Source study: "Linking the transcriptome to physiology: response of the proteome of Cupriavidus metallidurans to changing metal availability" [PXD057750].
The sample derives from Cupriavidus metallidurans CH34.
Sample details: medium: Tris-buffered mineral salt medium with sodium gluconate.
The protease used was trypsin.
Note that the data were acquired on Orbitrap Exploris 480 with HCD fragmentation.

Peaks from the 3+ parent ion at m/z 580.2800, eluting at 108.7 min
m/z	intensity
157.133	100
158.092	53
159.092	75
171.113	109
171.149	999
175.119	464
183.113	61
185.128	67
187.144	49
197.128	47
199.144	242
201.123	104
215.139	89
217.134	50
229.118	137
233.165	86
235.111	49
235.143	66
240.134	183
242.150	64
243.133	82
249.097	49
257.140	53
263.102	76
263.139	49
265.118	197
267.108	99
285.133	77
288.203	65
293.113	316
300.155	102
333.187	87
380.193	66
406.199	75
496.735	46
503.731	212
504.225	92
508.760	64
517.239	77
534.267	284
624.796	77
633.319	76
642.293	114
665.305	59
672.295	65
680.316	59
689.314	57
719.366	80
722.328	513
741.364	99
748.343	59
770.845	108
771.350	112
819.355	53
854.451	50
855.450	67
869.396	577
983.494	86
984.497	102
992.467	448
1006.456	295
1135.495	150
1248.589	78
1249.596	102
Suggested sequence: VVYELEHFGMPFDR (99%)
Modifications: none
Elemental formula: C81H115N19O22S
Mass error: -0.2 ppm
Backbone bonds with an ion: 10 of 13
Source protein: Succinate dehydrogenase flavoprotein subunit (sdhA, Q1LKG5)
Order not shown by the fragments: P11-D13
Fragment ions: 171.149 a(2), 869.396 y(7), 722.328 y(6), 175.119 y(1), 293.113 internal-YE, 1006.456 y(8), 534.267 y(4), 199.144 b(2), 503.731 y(8)^2, 265.118 internal-YE-CO, 1135.495 y(9), 771.350 y(12)^2 isotope, 770.845 y(12)^2, 1249.596 y(10) isotope, 267.108 internal-EH, 215.139 internal-EL-CO, 243.133 internal-EL, 1248.589 y(10), 624.796 y(10)^2, 285.133 internal-HF, 517.239 y(4)-NH3, 263.102 internal-FD, 406.199 internal-YEL, 380.193 internal-LEH, 235.143 internal-VY-CO, 665.305 y(5), 680.316 y(11)-H2O^2, 689.314 y(11)^2, 257.140 internal-HF-CO, 158.092 y(1)-NH3, 249.097 internal-EH-H2O, 263.139 internal-VY
Probably co-isolated: LGIALDAVEIVHGDTGR, 3+, precursor 579.32. Ions: 171.113 b(2), 333.187 y(3), 642.293 y(6), 741.364 y(7), 854.451 y(8), 983.494 y(9)